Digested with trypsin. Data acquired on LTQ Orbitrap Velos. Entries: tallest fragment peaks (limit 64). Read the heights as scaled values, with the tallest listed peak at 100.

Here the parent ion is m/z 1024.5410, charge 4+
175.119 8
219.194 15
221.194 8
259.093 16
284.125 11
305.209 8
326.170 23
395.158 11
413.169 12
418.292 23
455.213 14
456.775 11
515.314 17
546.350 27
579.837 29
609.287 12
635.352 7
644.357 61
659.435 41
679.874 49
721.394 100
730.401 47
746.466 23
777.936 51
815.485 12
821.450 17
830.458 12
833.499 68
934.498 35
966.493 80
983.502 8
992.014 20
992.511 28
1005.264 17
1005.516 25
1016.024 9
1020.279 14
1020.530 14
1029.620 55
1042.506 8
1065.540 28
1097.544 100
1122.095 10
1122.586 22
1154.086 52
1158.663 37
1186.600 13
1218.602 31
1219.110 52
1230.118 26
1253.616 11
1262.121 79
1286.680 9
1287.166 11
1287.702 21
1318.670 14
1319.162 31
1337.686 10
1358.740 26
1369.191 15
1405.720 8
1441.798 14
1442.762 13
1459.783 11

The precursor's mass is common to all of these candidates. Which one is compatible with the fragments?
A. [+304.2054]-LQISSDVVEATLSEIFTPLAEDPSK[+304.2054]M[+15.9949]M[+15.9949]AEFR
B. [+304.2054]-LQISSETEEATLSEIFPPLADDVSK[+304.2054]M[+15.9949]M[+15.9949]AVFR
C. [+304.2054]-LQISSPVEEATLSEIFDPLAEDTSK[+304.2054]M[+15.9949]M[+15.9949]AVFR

Candidate C. b and y ions matched to peaks: 6 for A, 6 for B and 18 for C.

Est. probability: 99%
Marked peaks:
  175.119 y1
  259.093 int EE
  305.209 tag ion
  326.170 int PVE
  418.292 b1
  455.213 int PVEE
  546.350 b2
  659.435 b3
  746.466 b4
  815.485 b5-H2O
  833.499 b5
  934.498 y14-CH4SO^2
  966.493 y14^2
  1020.279 parent-NH3^4
  1020.530 parent-NH3^4+i
  1029.620 b7
  1065.540 y16-CH4SO^2
  1097.544 y16^2
  1154.086 y17^2
  1158.663 b8
  1186.600 y18-CH4SO^2
  1218.602 y18^2
  1219.110 y18^2+i
  1230.118 y19-CH4SO^2
  1253.616 y19-NH3^2
  1262.121 y19^2
  1287.702 b9
  1318.670 y20^2
  1319.162 y20^2+i
  1358.740 b10
  1369.191 y21^2
  1441.798 b11-H2O
  1442.762 b11-NH3
  1459.783 b11